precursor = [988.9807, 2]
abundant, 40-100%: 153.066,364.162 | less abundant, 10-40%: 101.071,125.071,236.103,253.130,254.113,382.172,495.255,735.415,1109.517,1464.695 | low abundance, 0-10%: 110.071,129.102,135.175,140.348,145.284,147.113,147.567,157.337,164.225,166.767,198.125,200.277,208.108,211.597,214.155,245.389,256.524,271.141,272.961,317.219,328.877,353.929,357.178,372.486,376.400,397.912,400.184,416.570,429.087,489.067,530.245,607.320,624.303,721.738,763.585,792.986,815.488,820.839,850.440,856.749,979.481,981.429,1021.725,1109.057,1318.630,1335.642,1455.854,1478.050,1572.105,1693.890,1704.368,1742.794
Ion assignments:
147.11,y1 +K
317.22,y3 +GL
735.42,y6 +FRD
850.44,y7 +D
979.48,y8 +E
1335.64,y11 +NIE
1464.70,y12 +E
400.18,b4
129.10,y1-H2O
1318.63,y11-NH3
153.07,b2-H2O
254.11,b3-H2O
382.17,b4-H2O
495.26,b5-H2O
624.30,b6-H2O
1109.52,b10-H2O
357.18,internal-IEN
101.07,imm Q
Sequences that fit: {"(ac)-AGTQIENIEEDFRDGLK": "99%"}
Elemental formula: C84H133N23O32; Monoisotopic mass: 1975.9487 Da; Intensity explained: 43%; Source protein: Alpha-actinin-1 (ACTN1, P12814); Position in protein: 48-64; Species: Homo sapiens; Residues whose order the peaks leave open: A1-Q4, N7-E9, F12-D14, G15-L16

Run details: The sample was taken from Homo sapiens. Sample conditions: clinical group: histologically normal; time: adult; material: platelets; extract: basic reversed-phase peptide fractionation; method: basic reversed-phase fractionation, LTQ Orbitrap Velos; fraction: 22. The enzyme used for digestion was trypsin. Which fragmentation method? HCD.